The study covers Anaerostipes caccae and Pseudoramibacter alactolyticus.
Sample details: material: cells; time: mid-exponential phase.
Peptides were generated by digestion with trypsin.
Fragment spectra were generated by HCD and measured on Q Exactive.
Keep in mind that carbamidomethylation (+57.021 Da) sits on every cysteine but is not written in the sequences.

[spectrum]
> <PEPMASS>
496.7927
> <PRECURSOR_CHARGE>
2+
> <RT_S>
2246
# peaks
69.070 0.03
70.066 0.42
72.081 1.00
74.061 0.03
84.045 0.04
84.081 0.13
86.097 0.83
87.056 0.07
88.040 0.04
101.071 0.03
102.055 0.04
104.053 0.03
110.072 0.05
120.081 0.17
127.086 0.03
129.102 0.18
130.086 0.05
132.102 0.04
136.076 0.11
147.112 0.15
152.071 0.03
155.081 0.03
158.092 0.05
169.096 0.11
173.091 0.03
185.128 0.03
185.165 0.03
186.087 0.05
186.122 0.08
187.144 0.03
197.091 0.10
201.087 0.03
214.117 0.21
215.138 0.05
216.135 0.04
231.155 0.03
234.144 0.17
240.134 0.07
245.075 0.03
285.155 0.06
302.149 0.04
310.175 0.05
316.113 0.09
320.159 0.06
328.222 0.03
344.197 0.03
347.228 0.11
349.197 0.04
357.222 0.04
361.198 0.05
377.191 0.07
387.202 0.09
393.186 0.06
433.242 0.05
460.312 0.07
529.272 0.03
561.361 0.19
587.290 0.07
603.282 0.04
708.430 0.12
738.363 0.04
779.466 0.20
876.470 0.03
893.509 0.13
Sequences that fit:
1. VNAFTLLSK: 0.99
Modifications: none | Chemical formula: C46H77N11O13 | Precursor error: +0.6 ppm | Share of listed intensity explained: 69% | Source protein: Lysine--tRNA ligase (lysS, E6MJB6) | Species: Pseudoramibacter alactolyticus | Precursor neutral mass: 991.571 Da
Identified fragments:
mz,ion
72.081,Imm-V
86.097,Imm-L/I
214.117,b2
779.466,y7
561.361,y5
129.102,y1-H2O
120.081,Imm-F
234.144,y2
147.112,y1
84.081,Imm-K-NH3
893.509,y8
708.430,y6
347.228,y3
197.091,b2-NH3
186.122,a2
87.056,Imm-N
460.312,y4
285.155,b3
320.159,internal AFT
158.092,internal NA-CO
130.086,y1-NH3
186.087,internal NA
433.242,internal AFTL
215.138,internal TL
216.135,y2-H2O
302.149,internal AFT-H2O
187.144,internal TL-CO
74.061,Imm-T
876.470,y8-NH3
328.222,internal TLL